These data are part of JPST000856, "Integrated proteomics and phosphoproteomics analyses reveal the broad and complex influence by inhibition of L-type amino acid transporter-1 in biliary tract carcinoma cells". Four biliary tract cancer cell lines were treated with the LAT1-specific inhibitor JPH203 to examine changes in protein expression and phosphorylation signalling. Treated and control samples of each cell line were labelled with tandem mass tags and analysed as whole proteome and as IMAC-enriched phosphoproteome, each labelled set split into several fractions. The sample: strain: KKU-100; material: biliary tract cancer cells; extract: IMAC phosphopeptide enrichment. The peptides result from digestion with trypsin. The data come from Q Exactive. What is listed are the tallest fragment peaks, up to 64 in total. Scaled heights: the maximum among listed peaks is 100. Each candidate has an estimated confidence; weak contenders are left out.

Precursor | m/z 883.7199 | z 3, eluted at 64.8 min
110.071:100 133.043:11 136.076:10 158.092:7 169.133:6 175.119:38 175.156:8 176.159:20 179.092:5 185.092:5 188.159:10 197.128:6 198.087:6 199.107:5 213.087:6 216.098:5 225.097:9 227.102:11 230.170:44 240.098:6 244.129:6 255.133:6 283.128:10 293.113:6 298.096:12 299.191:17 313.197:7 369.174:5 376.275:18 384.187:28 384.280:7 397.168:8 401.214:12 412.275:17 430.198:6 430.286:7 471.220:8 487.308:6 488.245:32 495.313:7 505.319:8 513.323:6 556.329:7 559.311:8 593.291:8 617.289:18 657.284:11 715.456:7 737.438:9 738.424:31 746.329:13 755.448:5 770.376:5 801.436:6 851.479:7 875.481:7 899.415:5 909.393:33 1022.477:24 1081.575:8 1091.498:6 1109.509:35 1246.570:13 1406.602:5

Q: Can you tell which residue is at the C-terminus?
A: Arginine (R).

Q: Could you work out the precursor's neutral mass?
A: It comes to 2648.138 Da, via (m/z − 1.00728) × 3.

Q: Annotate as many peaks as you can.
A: immonium H = 110.071, immonium C(cam) = 133.043, immonium Y = 136.076, y1-NH3 = 158.092, y1 = 175.119, internal SP = 185.092, internal NT-H2O = 198.087, internal PE-CO = 199.107, internal NT = 216.098, internal HS = 225.097, internal PE = 227.102, intact tag = 230.170, internal YE = 293.113, internal C[+57.0215]H = 298.096, a1 = 369.174, y3-NH3 = 384.187, b1 = 397.168, y3 = 401.214, b2-H3PO4 = 412.275, y4-NH3 = 471.220, y4 = 488.245, b3-H3PO4 = 559.311, b3-CH4SO = 593.291, y5 = 617.289, b3 = 657.284, y6 = 746.329, b4 = 770.376, b5-H3PO4 = 801.436, b5 = 899.415, y7 = 909.393, y8 = 1022.477, y9-H2O = 1091.498, y9 = 1109.509, y10 = 1246.570, y11 = 1406.602

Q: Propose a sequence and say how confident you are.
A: [+229.1629]-S[+79.9663]LM[+15.9949]LENTEC[+57.0215]HSIYEESPER [0.99]

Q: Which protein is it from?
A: WD repeat-containing protein 47 (WDR47, O94967), residues 359 to 377.

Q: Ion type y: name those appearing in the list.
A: y1, y3, y4, y5, y6, y7, y8, y9, y10 and y11.

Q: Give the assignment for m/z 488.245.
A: The peak at m/z 488.245 is assigned to y4, which represents the last 4 residues (SPER), charge 1+.

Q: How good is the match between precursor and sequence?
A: The expected m/z is 883.7186, making the error +1.5 ppm.